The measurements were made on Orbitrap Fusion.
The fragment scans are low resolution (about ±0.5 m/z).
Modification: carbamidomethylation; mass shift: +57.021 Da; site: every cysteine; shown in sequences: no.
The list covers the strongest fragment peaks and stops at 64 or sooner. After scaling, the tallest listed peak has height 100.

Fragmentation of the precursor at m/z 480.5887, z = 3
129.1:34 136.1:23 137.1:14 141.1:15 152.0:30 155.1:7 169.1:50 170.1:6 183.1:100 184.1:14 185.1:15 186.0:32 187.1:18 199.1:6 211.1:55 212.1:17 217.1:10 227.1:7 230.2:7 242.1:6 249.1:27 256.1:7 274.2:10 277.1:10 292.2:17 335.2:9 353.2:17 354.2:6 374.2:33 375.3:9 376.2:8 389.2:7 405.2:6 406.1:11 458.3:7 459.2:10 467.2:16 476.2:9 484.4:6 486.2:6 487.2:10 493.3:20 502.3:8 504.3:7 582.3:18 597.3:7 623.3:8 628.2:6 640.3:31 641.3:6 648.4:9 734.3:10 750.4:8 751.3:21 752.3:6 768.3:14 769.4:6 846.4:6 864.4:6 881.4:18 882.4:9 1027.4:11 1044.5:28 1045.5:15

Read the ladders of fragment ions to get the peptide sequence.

The precursor appears at m/z 480.5887 with charge 3+; its neutral mass is 1438.744 Da.

From the C-terminus, the y series, with water plus one proton (19.018) as its origin:
y(n) 155.1: +136.1 = an unassigned stretch
y(n) 292.2: +137.1 = H
y(n) 406.1: +113.9 = N
y(n) 493.3: +87.2 = S
y(n) 640.3: +147.0 = F
y(n) 768.3: +128.0 = K/Q
y(n) 881.4: +113.1 = L/I
y(n) 1044.5: +163.1 = Y
What remains between the final y ion and the whole peptide (MH+)? 395.3 = an unassigned stretch

Combined: [gap 395.3]YL(K/Q)FSNH[gap 136.1]. These steps give only the mass of each gap. L is written for L/I.

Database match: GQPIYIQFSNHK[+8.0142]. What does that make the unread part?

GQPI accounts for the 395.3 gap (calc. 395.217).
K[+8.0142] accounts for the 136.1 gap (calc. 136.109).
The whole peptide comes to 1438.745 Da, against 1438.744 measured.

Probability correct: 0.99
Interpreted peaks:
136.1	Imm-Y
155.1	y1+
169.1	b2-NH3+
186.0	b2+
274.2	y2-H2O+
292.2	y2+
389.2	y3-NH3+
406.1	y3+
476.2	y4-NH3+
493.3	y4+
623.3	y5-NH3+
640.3	y5+
641.3	y5+ iso1
750.4	y6-H2O+
751.3	y6-NH3+
752.3	y6-NH3+ iso1
768.3	y6+
769.4	y6+ iso1
881.4	y7+
882.4	y7+ iso1
1027.4	y8-NH3+
1044.5	y8+
1045.5	y8+ iso1